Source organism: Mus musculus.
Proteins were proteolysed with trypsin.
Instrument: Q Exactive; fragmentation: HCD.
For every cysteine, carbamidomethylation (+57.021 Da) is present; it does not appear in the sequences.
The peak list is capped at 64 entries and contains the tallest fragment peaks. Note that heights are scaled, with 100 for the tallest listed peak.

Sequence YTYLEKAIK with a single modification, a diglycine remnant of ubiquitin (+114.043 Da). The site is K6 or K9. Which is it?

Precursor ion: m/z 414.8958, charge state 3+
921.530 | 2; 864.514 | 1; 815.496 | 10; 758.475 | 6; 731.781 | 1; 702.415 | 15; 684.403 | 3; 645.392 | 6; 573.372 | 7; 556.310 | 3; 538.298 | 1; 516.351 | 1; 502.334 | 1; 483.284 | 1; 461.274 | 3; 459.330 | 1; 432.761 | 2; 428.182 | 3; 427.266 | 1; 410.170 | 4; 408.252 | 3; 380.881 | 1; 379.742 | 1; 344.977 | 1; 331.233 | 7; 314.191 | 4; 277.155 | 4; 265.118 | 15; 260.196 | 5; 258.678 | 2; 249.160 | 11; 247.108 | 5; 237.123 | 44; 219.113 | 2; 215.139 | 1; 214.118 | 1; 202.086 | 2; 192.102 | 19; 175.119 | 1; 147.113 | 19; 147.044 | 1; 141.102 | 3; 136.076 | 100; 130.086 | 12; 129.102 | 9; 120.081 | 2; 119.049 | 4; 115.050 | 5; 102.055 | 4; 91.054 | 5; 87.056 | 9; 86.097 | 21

Localized to K6: YTYLEK[GG]AIK. Compatible with y1 at 147.113, y2 at 260.196 and y3 at 331.233: K6. Not compatible: K9.

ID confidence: near certain
Annotated peaks:
mz,ion
86.097,imm L/I
102.055,imm E
129.102,y1-H2O
130.086,y1-NH3
136.076,imm Y
147.113,y1
237.123,a2
247.108,b2-H2O
249.160,YL-CO internal
260.196,y2
265.118,b2
277.155,YL internal
331.233,y3
408.252,y6 2+
410.170,b3-H2O
427.266,K[GG]AI internal
428.182,b3
556.310,LEK[GG]A internal
573.372,y4
684.403,y5-H2O
702.415,y5
815.496,y6